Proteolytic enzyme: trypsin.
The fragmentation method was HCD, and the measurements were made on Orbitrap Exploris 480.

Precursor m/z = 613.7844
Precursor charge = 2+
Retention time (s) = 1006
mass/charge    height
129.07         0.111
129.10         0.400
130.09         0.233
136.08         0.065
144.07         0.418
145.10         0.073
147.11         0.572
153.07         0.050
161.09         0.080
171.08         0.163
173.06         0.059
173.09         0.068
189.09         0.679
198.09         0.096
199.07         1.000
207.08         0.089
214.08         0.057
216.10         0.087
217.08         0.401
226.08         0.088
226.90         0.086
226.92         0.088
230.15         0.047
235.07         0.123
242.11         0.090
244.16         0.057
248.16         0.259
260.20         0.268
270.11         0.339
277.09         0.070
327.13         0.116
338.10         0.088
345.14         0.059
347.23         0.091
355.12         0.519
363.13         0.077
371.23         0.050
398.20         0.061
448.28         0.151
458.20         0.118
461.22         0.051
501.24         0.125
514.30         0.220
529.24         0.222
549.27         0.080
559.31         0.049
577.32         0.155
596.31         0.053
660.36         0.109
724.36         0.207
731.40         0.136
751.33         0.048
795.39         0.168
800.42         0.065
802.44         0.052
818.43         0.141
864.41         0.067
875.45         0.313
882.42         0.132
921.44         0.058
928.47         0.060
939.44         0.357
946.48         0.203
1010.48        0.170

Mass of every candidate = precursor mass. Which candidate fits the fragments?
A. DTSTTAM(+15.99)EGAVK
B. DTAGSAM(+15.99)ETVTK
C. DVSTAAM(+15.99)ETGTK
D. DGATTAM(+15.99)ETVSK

(B)

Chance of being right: 0.99
Interpreted peaks: 129.07 [internal AG]; 129.10 [y1-H2O]; 130.09 [y1-NH3]; 145.10 [internal TA-CO]; 147.11 [y1]; 173.09 [internal TA]; 189.09 [a2]; 198.09 [internal AGS-H2O]; 199.07 [b2-H2O]; 216.10 [internal AGS]; 217.08 [b2]; 230.15 [y2-H2O]; 248.16 [y2]; 270.11 [b3-H2O]; 277.09 [internal M(+15.99)E]; 327.13 [b4-H2O]; 345.14 [b4]; 347.23 [y3]; 363.13 [internal GSAM(+15.99)]; 398.20 [y7 2+]; 448.28 [y4]; 461.22 [y9-H2O 2+]; 559.31 [y5-H2O]; 577.32 [y5]; 660.36 [y6-CH4SO]; 724.36 [y6]; 731.40 [y7-CH4SO]; 795.39 [y7]; 818.43 [y8-CH4SO]; 864.41 [y8-H2O]; 875.45 [y9-CH4SO]; 882.42 [y8]; 921.44 [y9-H2O]; 939.44 [y9]; 946.48 [y10-CH4SO]; 1010.48 [y10]